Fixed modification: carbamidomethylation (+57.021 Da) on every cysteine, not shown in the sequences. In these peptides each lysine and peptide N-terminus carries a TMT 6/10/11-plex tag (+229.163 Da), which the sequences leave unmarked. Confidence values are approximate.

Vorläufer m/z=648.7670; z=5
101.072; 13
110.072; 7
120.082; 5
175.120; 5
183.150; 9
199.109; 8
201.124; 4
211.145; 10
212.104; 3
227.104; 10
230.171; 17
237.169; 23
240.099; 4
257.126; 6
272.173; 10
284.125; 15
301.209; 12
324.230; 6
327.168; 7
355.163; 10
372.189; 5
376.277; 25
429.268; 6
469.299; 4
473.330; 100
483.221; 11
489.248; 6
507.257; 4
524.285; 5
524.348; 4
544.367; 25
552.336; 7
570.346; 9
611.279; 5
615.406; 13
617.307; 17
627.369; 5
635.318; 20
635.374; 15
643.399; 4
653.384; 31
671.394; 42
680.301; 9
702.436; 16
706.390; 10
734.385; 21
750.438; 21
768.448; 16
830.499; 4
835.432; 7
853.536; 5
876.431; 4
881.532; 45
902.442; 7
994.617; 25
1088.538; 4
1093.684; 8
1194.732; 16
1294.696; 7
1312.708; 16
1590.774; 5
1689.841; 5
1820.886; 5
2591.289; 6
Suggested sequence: APATTPLLVTPPGGPTQVPEGAQQSAAPK
ID confidence: near certain, 99%
Modified residues: only the fixed ones
Precursor mass error: +0.6 ppm
Explained intensity: 77%
Precursor neutral mass: 3238.799 Da
Residues the ladder does not order: P2-A3, P11-Q17, P19-Q23
Fragment annotation: 101.072 Q immonium | 183.150 int(PL-CO) | 199.109 int(TP) | 201.124 int(VT) | 211.145 int(PL) | 212.104 int(PGG) | 227.104 int(PE) | 230.171 cleaved tag | 237.169 y2++ | 257.126 int(QQ) | 284.125 int(PEG) | 301.209 b1 | 324.230 int(PLL) | 327.168 int(PTQ) | 355.163 int(PEGA) | 376.277 y1 | 469.299 b3 | 473.330 y2 | 483.221 int(PEGAQ) | 507.257 int(PPGGPT) | 524.348 int(PLLVT) | 544.367 y3 | 552.336 b4-H2O | 570.346 b4 | 611.279 int(PEGAQQ) | 615.406 y4 | 643.399 a5 | 653.384 b5-H2O | 671.394 b5 | 702.436 y5 | 706.390 y12++ | 750.438 b6-H2O | 768.448 b6 | 830.499 y6 | 853.536 a7 | 881.532 b7 | 994.617 b8 | 1093.684 b9 | 1194.732 b10 | 1294.696 y11-H2O | 1312.708 y11

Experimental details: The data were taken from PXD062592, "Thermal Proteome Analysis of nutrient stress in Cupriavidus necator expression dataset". Species: Cupriavidus necator H16. Cleaved with trypsin. MS instrument: Q Exactive. Processing: isotope clusters collapsed and converted to charge 1; other peaks left as measured.